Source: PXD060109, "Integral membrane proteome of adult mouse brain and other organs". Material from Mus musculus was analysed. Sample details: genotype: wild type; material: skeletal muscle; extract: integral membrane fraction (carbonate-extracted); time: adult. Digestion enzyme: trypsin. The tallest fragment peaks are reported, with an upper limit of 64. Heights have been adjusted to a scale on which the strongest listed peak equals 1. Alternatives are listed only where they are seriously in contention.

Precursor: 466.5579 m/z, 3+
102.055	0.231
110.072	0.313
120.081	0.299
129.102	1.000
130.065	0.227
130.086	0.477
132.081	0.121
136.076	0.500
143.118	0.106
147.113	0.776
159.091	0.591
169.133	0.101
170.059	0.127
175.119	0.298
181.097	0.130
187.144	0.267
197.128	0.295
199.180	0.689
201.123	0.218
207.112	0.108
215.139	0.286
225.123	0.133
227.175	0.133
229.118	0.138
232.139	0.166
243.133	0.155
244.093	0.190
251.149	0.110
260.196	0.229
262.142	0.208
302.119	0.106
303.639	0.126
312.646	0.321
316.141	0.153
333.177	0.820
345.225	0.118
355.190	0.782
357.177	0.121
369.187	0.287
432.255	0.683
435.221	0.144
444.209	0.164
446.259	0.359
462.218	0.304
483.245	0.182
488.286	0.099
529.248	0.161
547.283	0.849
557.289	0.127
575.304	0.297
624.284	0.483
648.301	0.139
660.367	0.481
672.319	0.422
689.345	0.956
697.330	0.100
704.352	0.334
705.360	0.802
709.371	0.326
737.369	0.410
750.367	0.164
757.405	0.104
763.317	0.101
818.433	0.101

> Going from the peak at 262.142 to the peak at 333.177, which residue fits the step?
The residue matching the gap of 71.035 is alanine (A), residue mass 71.037.

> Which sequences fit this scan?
{"KLYTEDWEADK": "99%"}

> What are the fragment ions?
102.055 [immonium E], 129.102 [y1-H2O], 130.086 [y1-NH3], 136.076 [immonium Y], 147.113 [y1], 159.091 [immonium W], 262.142 [y2], 316.141 [y5-NH3++], 333.177 [y3], 444.209 [y4-H2O], 462.218 [y4], 488.286 [b4-H2O], 648.301 [y5], 750.367 [b6], 763.317 [y6]

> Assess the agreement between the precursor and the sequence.
The calculated m/z equals 466.5576; accordingly, the error equals +0.6 ppm.

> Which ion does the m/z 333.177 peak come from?
m/z 333.177 is assigned as y3, that is, the last 3 residues (ADK), charge 1+.

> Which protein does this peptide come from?
Nebulin (Neb, A0A571BF58), residues 200 to 210; number of other genes with the same peptide: 1.

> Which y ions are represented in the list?
y1, y2, y3, y4, y5 and y6.